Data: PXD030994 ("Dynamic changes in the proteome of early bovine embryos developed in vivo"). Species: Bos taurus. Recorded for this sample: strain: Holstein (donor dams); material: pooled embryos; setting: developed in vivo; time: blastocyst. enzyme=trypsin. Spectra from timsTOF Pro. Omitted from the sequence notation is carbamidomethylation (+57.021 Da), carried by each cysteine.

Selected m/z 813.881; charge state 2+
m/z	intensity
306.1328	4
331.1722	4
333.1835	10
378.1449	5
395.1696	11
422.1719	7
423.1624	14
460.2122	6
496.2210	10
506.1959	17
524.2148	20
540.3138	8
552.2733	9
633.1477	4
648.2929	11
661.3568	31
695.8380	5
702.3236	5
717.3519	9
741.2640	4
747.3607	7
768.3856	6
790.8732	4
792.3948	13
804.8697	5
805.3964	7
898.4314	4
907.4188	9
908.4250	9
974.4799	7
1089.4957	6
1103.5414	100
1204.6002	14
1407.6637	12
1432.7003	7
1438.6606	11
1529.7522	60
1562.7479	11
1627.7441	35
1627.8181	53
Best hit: AM[+15.9949]GFTPVDMGSLASAR
Estimated confidence: high, 90%
Other contenders: none close
Matched intensity: 50% | Bond coverage: 6 of 15 | From protein: STEAP3 metalloreductase (STEAP3, A0A3Q1LPT9) | Location: 237-252 | Neutral mass: 1625.747 Da
Peak annotations:
m/z 333.1835: y3
m/z 661.3568: y7
m/z 792.3948: y8
m/z 907.4188: y9
m/z 1103.5414: y11
m/z 552.2733: y11^2
m/z 1204.6002: y12
m/z 423.1624: b4
m/z 524.2148: b5
m/z 695.8380: y14-H2O^2
m/z 460.2122: b5-CH4SO
m/z 506.1959: b5-H2O
m/z 702.3236: b7-H2O
m/z 395.1696: a4
m/z 496.2210: a5
m/z 804.8697: prec-H2O^2
m/z 908.4250: y9 M+1